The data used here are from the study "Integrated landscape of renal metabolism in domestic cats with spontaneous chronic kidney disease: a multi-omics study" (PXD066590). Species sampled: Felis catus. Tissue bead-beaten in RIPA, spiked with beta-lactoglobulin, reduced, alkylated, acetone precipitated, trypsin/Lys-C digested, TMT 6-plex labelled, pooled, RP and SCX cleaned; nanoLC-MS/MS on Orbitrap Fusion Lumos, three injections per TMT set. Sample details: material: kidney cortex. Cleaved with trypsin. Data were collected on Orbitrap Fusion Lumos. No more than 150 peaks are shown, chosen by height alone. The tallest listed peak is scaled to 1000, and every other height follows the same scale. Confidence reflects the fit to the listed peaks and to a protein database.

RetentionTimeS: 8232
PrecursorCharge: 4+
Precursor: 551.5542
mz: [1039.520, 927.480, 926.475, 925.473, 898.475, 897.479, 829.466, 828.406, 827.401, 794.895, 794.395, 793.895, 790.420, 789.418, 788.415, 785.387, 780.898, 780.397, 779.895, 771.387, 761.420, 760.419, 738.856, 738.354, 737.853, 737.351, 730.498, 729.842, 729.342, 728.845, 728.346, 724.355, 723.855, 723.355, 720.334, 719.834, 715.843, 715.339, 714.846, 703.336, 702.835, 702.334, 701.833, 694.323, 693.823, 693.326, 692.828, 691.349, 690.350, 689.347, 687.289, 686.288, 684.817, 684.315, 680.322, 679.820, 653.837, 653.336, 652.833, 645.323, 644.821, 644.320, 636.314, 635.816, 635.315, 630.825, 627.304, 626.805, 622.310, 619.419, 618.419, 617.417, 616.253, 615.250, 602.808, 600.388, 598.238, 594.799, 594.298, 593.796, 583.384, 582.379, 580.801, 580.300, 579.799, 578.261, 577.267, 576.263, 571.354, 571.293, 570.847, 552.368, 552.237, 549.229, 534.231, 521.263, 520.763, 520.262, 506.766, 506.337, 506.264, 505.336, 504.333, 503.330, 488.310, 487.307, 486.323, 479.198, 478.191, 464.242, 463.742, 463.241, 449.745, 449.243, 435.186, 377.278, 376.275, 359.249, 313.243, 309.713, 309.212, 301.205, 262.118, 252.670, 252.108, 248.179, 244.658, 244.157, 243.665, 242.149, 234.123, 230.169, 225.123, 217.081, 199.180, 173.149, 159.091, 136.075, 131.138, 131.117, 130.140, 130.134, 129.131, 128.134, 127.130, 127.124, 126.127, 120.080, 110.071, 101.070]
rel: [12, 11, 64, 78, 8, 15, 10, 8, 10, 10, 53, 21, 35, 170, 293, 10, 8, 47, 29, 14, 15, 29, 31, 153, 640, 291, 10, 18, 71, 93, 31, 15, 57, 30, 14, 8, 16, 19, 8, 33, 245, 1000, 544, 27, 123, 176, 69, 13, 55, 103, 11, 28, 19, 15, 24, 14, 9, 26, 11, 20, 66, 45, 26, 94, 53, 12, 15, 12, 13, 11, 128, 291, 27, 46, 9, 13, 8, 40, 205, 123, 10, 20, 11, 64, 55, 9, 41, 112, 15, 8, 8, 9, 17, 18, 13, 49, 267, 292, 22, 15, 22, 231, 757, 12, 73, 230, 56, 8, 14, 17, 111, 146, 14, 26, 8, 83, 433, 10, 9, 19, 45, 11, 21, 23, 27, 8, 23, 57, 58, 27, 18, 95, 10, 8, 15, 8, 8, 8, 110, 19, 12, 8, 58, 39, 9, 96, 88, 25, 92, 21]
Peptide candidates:
* [+229.1629]-AC[+57.0215]DLVHNFTDAIIQK[+229.1629] - very strong
Calculated mass: 2202.1873 Da
Error: +0.2 ppm
Cleavages seen: 13 of 14
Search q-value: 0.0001
Precursor neutral mass: 2202.188 Da
Stretches of unproven order: C2-D3
Matched peaks:
* 101.070 = imm. Q
* 110.071 = imm. H
* 120.080 = imm. F
* 126.127 = reporter ion
* 127.124 = reporter ion
* 127.130 = reporter ion
* 128.134 = reporter ion
* 129.131 = reporter ion
* 130.134 = reporter ion
* 130.140 = reporter ion
* 131.138 = reporter ion
* 217.081 = internal TD
* 230.169 = intact tag
* 234.123 = internal NF-CO
* 242.149 = internal IQ
* 244.157 = y_2-NH3++
* 244.658 = y_2-NH3++ isotope
* 252.108 = internal HN
* 252.670 = y_2++
* 262.118 = internal NF
* 301.205 = b_1
* 309.212 = y_3++
* 309.713 = y_3++ isotope
* 359.249 = y_1-NH3
* 376.275 = y_1
* 377.278 = y_1 isotope
* 435.186 = internal FTDA
* 463.241 = b_6++
* 463.742 = b_6++ isotope
* 464.242 = b_6++ 2nd isotope
* 478.191 = internal NFTD
* 479.198 = internal NFTD isotope
* 486.323 = y_2-H2O
* 487.307 = y_2-NH3
* 488.310 = y_2-NH3 isotope
* 504.333 = y_2
* 505.336 = y_2 isotope
* 506.337 = y_2 2nd isotope
* 520.262 = b_7++
* 520.763 = b_7++ isotope
* 521.263 = b_7++ 2nd isotope
* 576.263 = b_3
* 577.267 = b_3 isotope
* 593.796 = b_8++
* 600.388 = y_3-NH3
* 617.417 = y_3
* 618.419 = y_3 isotope
* 619.419 = y_3 2nd isotope
* 635.315 = b_9-H2O++
* 644.320 = b_9++
* 644.821 = b_9++ isotope
* 645.323 = b_9++ 2nd isotope
* 689.347 = b_4
* 690.350 = b_4 isotope
* 691.349 = b_4 2nd isotope
* 692.828 = b_10-H2O++
* 693.326 = b_10-NH3++
* 693.823 = b_10-NH3++ isotope
* 694.323 = b_10-NH3++ 2nd isotope
* 701.833 = b_10++
* 728.346 = b_11-H2O++
* 728.845 = b_11-NH3++
* 729.342 = b_11-NH3++ isotope
* 729.842 = b_11-NH3++ 2nd isotope
* 730.498 = y_4
* 737.351 = b_11++
* 760.419 = a_5
* 761.420 = a_5 isotope
* 785.387 = b_12-NH3++
* 788.415 = b_5
* 789.418 = b_5 isotope
* 790.420 = b_5 2nd isotope
* 793.895 = b_12++
* 897.479 = a_6
* 898.475 = a_6 isotope
* 925.473 = b_6
* 926.475 = b_6 isotope
* 927.480 = b_6 2nd isotope
* 1039.520 = b_7